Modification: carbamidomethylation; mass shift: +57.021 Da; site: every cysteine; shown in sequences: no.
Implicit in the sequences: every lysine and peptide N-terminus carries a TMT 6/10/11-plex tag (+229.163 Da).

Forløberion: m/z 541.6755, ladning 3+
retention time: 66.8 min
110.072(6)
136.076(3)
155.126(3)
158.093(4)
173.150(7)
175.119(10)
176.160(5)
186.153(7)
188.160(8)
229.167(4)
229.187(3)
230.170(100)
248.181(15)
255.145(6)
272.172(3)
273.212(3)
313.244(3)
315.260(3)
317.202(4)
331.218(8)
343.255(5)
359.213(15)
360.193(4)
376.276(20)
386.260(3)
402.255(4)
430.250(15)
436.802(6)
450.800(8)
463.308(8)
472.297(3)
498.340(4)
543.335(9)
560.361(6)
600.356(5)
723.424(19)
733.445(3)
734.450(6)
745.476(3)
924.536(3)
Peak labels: 376.276 = y1 | 463.308 = y2 | 723.424 = y4 | 359.213 = b1 | 430.250 = b2 | 543.335 = b3 | 450.800 = b4(2+) | 331.218 = a1 | 402.255 = a2 | 136.076 = imm(Y) | 230.170 = tag ion
Best match: EALKPYSK (very high)
Molecular formula: C67[13C]12H130N13[15N]3O19; Precursor mass error: +2.1 ppm; Backbone bonds with an ion: 6 of 7; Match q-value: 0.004; Observed mass: 1622.005 Da; Termini: one end was not made by the enzyme; Residues the ladder does not order: P5-Y6

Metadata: This one is from Emiliania huxleyi. The protease used was trypsin. Spectra were acquired by HCD fragmentation; the instrument was Q Exactive HF.